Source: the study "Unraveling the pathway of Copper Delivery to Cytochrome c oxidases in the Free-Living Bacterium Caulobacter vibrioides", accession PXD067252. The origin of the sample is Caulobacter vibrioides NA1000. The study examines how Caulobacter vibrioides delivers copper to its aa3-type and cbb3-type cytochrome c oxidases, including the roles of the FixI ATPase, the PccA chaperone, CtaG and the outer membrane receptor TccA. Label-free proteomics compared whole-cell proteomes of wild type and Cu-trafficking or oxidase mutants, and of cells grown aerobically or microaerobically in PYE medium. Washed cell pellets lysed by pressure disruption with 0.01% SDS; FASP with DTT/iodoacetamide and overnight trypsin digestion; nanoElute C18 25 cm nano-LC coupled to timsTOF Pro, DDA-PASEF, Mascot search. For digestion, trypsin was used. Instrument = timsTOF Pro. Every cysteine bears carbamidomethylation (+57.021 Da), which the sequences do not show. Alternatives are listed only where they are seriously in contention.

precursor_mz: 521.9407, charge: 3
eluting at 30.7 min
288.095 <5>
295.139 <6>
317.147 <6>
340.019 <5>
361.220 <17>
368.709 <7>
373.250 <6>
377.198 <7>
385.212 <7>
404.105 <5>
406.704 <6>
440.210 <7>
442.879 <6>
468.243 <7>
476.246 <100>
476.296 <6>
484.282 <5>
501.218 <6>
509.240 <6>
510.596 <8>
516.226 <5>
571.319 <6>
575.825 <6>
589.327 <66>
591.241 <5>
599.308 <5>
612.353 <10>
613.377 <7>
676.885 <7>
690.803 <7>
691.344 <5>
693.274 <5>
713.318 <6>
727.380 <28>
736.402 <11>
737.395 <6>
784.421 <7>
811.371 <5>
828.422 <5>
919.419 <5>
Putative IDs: {"LDDATLAQLFTEAR": "80%"}
Neutral mass: 1562.800 Da
Fragment assignments: 476.25 -> y4+; 736.40 -> y6+; 368.71 -> y6++; 468.24 -> y8++; 516.23 -> b5+; 811.37 -> b8-NH3+; 828.42 -> b8+